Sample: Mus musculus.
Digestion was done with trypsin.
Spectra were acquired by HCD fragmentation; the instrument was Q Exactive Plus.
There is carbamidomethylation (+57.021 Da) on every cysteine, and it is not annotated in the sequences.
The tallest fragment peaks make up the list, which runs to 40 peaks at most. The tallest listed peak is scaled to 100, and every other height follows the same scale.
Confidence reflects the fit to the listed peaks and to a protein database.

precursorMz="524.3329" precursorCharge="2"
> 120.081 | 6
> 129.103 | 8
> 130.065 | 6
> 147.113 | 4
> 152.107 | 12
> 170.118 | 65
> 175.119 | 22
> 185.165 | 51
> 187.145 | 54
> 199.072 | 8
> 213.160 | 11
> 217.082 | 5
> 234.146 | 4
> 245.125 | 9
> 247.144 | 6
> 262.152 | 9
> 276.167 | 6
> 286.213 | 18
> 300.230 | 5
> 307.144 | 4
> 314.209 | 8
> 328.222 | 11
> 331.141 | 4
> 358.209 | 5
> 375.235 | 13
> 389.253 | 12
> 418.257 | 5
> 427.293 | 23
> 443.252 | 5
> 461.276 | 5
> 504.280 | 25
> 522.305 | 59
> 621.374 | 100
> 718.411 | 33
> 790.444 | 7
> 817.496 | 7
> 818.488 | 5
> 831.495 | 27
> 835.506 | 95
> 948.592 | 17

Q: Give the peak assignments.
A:
- 175.12: y1
- 262.15: y2
- 375.24: y3
- 522.31: y4
- 621.37: y5
- 835.51: y6
- 418.26: y6²⁺
- 948.59: y7
- 213.16: b2
- 427.29: b3
- 245.13: y2-NH3
- 358.21: y3-NH3
- 817.50: y6-H2O
- 185.17: a2
- 247.14: int(VF)
- 286.21: int(K[hydroxyisobutyryl]V-CO)
- 300.23: int(LK[hydroxyisobutyryl]-CO)
- 314.21: int(K[hydroxyisobutyryl]V)
- 328.22: int(LK[hydroxyisobutyryl])
- 461.28: int(K[hydroxyisobutyryl]VF)
- 120.08: Imm-F

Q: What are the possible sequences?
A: VLK[hydroxyisobutyryl]VFLSR, probable

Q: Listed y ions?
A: y1, y2, y3, y4, y5, y6 and y7.

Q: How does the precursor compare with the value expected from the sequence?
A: From the calculated m/z, 524.3317, an error of +2.3 ppm follows.

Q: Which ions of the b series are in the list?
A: b2 and b3.

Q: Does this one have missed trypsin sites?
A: No missed sites.